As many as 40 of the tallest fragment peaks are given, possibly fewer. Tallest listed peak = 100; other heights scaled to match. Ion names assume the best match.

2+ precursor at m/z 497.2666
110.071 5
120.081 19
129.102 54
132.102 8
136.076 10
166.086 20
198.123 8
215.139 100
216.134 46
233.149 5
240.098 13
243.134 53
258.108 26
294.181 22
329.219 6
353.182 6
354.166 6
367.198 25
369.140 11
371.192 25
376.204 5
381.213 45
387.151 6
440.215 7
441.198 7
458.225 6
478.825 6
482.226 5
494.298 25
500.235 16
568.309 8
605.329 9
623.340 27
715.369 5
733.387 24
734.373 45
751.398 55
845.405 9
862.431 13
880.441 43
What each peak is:
  166.086 y1 +F
  294.181 y2 +K
  381.213 y3 +S
  494.298 y4 +I
  623.340 y5 +E
  751.398 y6 +Q
  376.204 y6²⁺
  880.441 y7 +E
  243.134 b2 +LE
  371.192 b3 +Q
  500.235 b4 +E
  605.329 y5-H2O
  733.387 y6-H2O
  734.373 y6-NH3
  367.198 y6-H2O²⁺
  862.431 y7-H2O
  353.182 b3-H2O
  354.166 b3-NH3
  482.226 b4-H2O
  215.139 a2
  198.123 int(SK-H2O)
  216.134 int(SK)
  240.098 int(EQ-H2O)
  258.108 int(EQ)
  329.219 int(ISK)
  369.140 int(EQE-H2O)
  387.151 int(EQE)
  458.225 int(QEIS)
  120.081 imm. F
Top candidate: LEQEISKF (confident, 99%)
Modified residues: none
Chemical formula: C45H72N10O15
Mass error: +0.8 ppm
From protein: Biogenesis of lysosome-related organelles complex 1 subunit 6 (BLOC1S6, Q9UL45)
Protein positions: 85-92
Protein's organism: Homo sapiens
Observed mass: 992.519 Da

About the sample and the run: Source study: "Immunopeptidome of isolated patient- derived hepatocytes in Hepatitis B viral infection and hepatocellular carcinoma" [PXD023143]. Organism of origin: Homo sapiens. Sample details: extract: HLA-I bound peptides (immunoprecipitation). The peptides went into the measurement without being digested by a protease. Peptides were fragmented with HCD and the spectra were recorded on Orbitrap Fusion Lumos.